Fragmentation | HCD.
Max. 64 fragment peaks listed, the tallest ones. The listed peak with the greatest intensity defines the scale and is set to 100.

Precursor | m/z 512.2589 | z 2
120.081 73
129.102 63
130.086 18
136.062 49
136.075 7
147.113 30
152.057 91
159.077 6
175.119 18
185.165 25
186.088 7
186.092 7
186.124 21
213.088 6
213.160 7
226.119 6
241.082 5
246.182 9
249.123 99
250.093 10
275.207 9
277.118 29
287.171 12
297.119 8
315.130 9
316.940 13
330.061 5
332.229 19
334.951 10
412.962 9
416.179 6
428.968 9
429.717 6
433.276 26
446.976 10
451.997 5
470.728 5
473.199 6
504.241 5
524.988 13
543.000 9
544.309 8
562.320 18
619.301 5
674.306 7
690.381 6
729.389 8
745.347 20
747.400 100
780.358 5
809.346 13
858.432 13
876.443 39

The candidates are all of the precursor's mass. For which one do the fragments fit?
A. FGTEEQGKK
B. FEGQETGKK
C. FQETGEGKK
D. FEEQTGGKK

B

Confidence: very strong, 99%
Fragment matches: 120.081 = imm(F), 129.102 = y(1)-H2O, 130.086 = y(1)-NH3, 147.113 = y(1), 159.077 = int TG, 186.088 = int GQ, 186.124 = int GK, 249.123 = a(2), 275.207 = y(2), 277.118 = b(2), 287.171 = int TGK, 297.119 = int EGQ-H2O, 315.130 = int EGQ, 332.229 = y(3), 416.179 = int GQET, 429.717 = y(8)-H2O++, 433.276 = y(4), 544.309 = y(5)-H2O, 562.320 = y(5), 690.381 = y(6), 729.389 = y(7)-H2O, 747.400 = y(7), 858.432 = y(8)-H2O, 876.443 = y(8)